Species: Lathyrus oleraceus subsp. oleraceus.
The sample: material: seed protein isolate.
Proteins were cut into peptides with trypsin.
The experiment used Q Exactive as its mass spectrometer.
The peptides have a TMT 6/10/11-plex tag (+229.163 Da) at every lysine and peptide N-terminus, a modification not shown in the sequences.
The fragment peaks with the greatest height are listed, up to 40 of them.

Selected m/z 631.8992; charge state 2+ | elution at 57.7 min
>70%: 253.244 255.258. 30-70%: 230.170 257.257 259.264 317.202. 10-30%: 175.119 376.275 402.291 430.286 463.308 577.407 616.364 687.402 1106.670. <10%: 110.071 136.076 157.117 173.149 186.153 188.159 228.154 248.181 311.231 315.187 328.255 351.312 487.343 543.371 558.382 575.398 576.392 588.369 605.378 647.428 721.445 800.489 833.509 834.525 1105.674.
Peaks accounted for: 376.275 (y1+), 463.308 (y2+), 576.392 (y3+), 647.428 (y4+), 833.509 (y5+), 430.286 (b2+), 616.364 (b3+), 687.402 (b4+), 800.489 (b5+), 558.382 (y3-H2O+), 402.291 (a2+), 588.369 (a3+), 230.170 (intact tag)
ID: TVWALSK
Match confidence: very strong
Next best: none found
Modified residues: only the fixed ones
Molecular formula: C54[13C]8H101N11[15N]2O14
Calculated mass: 1261.7800 Da
Backbone bonds with an ion: 5 of 6
Measured neutral mass: 1261.784 Da
Order taken from the database: T1-V2